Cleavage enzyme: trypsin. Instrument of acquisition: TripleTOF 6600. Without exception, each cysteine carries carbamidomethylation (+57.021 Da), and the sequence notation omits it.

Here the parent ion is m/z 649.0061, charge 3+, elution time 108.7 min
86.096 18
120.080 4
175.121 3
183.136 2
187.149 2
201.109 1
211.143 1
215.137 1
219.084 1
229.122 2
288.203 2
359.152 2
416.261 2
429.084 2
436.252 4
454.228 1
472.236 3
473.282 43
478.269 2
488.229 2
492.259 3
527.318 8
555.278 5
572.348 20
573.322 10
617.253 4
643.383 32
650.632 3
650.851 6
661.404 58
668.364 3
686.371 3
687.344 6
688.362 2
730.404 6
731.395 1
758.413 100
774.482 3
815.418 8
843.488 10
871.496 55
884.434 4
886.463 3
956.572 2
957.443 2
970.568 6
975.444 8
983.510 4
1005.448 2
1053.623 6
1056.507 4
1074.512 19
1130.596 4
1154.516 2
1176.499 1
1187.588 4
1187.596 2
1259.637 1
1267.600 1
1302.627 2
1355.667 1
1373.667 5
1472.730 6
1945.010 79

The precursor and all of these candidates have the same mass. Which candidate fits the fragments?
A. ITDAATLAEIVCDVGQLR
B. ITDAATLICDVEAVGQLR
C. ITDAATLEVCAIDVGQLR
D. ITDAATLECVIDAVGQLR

(D)

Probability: 0.99
Assignments: 86.096 [Imm-L/I] | 175.121 [y1] | 215.137 [b2] | 288.203 [y2] | 359.152 [TDAA internal] | 416.261 [y3] | 436.252 [y8(2+)] | 454.228 [b5-H2O] | 472.236 [b5] | 473.282 [y4] | 555.278 [b6-H2O] | 572.348 [y5] | 643.383 [y6] | 668.364 [b7-H2O] | 686.371 [b7] | 758.413 [y7] | 815.418 [b8] | 871.496 [y8] | 957.443 [b9-H2O] | 970.568 [y9] | 975.444 [b9] | 1056.507 [b10-H2O] | 1074.512 [b10] | 1130.596 [y10] | 1187.596 [b11] | 1259.637 [y11] | 1302.627 [b12] | 1373.667 [b13] | 1472.730 [b14] | 1945.010 [precursor]